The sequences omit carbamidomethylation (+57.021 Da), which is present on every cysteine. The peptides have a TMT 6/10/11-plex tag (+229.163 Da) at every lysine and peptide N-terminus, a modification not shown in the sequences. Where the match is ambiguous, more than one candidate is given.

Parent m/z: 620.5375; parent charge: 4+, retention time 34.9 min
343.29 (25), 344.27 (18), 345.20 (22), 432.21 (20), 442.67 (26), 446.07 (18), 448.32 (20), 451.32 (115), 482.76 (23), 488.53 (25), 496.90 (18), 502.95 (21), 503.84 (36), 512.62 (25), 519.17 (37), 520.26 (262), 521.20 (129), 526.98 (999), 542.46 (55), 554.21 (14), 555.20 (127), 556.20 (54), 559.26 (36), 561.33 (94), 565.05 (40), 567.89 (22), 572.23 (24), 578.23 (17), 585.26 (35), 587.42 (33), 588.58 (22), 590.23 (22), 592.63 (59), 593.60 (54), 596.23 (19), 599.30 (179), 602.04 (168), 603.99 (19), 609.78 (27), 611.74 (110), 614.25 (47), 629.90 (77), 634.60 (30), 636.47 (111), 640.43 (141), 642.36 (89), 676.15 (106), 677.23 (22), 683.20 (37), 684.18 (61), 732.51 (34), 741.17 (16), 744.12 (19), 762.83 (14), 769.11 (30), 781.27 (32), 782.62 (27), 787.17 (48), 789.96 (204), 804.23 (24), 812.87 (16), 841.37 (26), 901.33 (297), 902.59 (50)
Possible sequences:
  IPDENGHDRAEDPQDEQER | 99%
PTMs: only the fixed ones
Molecular formula: C97[13C]4H156N31[15N]O41
Monoisotopic mass: 2478.1210 Da
Error: -0.1 ppm
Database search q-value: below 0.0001
Protein match: Ankyrin-2 (Ank2, Q8C8R3)
Measured neutral mass: 2478.121 Da
Order not shown by the fragments: I1-D3, G6-D12, E16-R19
Interpreted peaks:
343.29 25 none
344.27 18 none
345.20 22 none
432.21 20 none
442.67 26 none
446.07 18 none
448.32 20 none
451.32 115 y7^2
482.76 23 none
488.53 25 none
496.90 18 none
502.95 21 none
503.84 36 none
512.62 25 none
519.17 37 none
520.26 262 none
521.20 129 none
526.98 999 b12^3
542.46 55 none
554.21 14 none
555.20 127 b3
556.20 54 b3 13C
559.26 36 none
561.33 94 y14^3 or y4
565.05 40 none
567.89 22 none
572.23 24 none
578.23 17 none
585.26 35 none
587.42 33 none
588.58 22 none
590.23 22 none
592.63 59 none
593.60 54 none
596.23 19 none
599.30 179 y15^3
602.04 168 b14^3
603.99 19 none
609.78 27 none
611.74 110 none
614.25 47 none
629.90 77 none
634.60 30 none
636.47 111 none
640.43 141 b15^3
642.36 89 y16^3
676.15 106 y5
677.23 22 y5 13C
683.20 37 none
684.18 61 b4
732.51 34 none
741.17 16 none
744.12 19 none
762.83 14 none
769.11 30 none
781.27 32 none
782.62 27 none
787.17 48 y6-NH3
789.96 204 b12^2
804.23 24 y6
812.87 16 none
841.37 26 y14^2
901.33 297 y7
902.59 50 none

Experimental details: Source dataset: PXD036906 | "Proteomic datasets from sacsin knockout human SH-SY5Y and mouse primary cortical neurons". This one is from Mus musculus. Peptides were generated by digestion with trypsin. Fragmentation | CID. Expect fragment mass errors of up to 0.5 m/z.